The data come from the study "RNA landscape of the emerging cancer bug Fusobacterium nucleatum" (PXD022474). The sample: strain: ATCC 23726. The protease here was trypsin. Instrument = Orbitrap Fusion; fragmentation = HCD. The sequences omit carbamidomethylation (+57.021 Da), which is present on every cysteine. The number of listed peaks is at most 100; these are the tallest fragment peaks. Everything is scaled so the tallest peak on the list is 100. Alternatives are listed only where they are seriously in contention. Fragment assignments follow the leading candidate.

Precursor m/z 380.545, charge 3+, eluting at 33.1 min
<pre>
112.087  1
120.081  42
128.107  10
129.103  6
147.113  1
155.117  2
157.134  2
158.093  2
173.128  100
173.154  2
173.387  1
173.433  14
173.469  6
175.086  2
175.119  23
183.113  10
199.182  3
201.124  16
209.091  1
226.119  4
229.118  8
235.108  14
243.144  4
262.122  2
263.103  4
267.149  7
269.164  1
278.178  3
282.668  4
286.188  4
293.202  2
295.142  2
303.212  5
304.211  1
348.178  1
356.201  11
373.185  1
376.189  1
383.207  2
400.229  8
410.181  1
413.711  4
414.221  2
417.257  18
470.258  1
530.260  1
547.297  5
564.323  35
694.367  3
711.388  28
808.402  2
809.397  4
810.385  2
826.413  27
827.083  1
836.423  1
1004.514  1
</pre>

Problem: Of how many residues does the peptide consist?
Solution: 9 amino acid residues.

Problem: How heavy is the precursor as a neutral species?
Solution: It is 1138.613 Da, since (m/z − 1.00728) × 3 gives that value.

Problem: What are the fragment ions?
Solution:
a2+	173.128
imm. F	120.081
y4+	564.323
y5+	711.388
y6+	826.413
y1+	175.119
y3+	417.257
b2+	201.124
int. DF-CO	235.108
y5++	356.201
b2-H2O+	183.113
int. LD	229.118
y3-NH3+	400.229
int. FF-CO	267.149
y2+	303.212
y4-NH3+	547.297
y2-NH3+	286.188
int. DF	263.103
y6-NH3+	809.397
y6++	413.711
int. NK	243.144
y4++	282.668
y5-NH3+	694.367
int. FF	295.142
y1-NH3+	158.093
y6-H2O+	808.402
int. LDF	376.189
imm. R-NH3	112.087
y7++	470.258

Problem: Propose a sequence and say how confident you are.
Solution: SILDFFNKR, probability 99%

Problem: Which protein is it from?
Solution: DNA replication and repair protein RecF (recF, D5RE76), residues 327 to 335.

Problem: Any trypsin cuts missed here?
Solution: n = 1; after K8.